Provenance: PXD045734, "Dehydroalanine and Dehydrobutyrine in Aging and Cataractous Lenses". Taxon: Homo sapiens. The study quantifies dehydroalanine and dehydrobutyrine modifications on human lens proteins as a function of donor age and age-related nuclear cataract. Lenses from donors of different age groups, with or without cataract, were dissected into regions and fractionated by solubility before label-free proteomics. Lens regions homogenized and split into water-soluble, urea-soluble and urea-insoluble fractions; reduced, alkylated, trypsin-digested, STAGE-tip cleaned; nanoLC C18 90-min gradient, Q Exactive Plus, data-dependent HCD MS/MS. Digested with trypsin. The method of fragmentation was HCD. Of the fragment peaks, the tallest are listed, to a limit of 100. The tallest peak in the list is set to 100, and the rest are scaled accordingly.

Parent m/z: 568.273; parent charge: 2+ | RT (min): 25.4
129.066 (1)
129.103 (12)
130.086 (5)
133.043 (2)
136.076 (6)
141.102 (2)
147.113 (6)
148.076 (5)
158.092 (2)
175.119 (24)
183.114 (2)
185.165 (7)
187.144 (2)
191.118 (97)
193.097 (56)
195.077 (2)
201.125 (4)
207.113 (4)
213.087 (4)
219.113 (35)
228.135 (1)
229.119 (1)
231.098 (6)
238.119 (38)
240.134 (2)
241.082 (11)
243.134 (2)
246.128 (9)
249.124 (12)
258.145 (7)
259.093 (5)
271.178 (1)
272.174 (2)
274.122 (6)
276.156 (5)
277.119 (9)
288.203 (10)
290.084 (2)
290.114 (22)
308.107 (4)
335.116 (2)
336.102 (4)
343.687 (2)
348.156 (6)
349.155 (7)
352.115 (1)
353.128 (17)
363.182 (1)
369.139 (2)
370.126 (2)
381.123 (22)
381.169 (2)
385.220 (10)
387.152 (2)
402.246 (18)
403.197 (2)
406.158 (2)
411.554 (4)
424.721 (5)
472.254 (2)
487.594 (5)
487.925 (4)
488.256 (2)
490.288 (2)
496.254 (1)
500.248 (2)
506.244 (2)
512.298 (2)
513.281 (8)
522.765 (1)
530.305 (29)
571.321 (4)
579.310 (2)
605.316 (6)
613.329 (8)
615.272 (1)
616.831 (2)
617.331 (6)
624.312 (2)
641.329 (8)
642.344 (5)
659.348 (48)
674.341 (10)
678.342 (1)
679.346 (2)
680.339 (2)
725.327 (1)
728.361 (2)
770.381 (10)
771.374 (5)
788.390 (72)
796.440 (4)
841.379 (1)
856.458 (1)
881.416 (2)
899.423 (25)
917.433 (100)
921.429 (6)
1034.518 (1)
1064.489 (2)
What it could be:
1. AFEEEQNLR, 99%
Monoisotopic mass: 1134.5306 Da
Explained intensity: 58%
Bond coverage: 7 of 8
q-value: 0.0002
Taxon: Homo sapiens
Residues whose order the peaks leave open: A1-F2
Ions assigned: 175.12 (y1), 288.20 (y2), 402.25 (y3), 530.31 (y4), 659.35 (y5), 788.39 (y6), 917.43 (y7), 219.11 (b2), 348.16 (b3), 158.09 (y1-NH3), 271.18 (y2-NH3), 385.22 (y3-NH3), 512.30 (y4-H2O), 513.28 (y4-NH3), 770.38 (y6-H2O), 899.42 (y7-H2O), 191.12 (a2), 228.14 (int(NL)), 231.10 (int(EE-CO)), 241.08 (int(EE-H2O)), 249.12 (int(FE-CO)), 259.09 (int(EE)), 277.12 (int(FE)), 369.14 (int(EEQ-H2O)), 387.15 (int(EEQ)), 406.16 (int(FEE))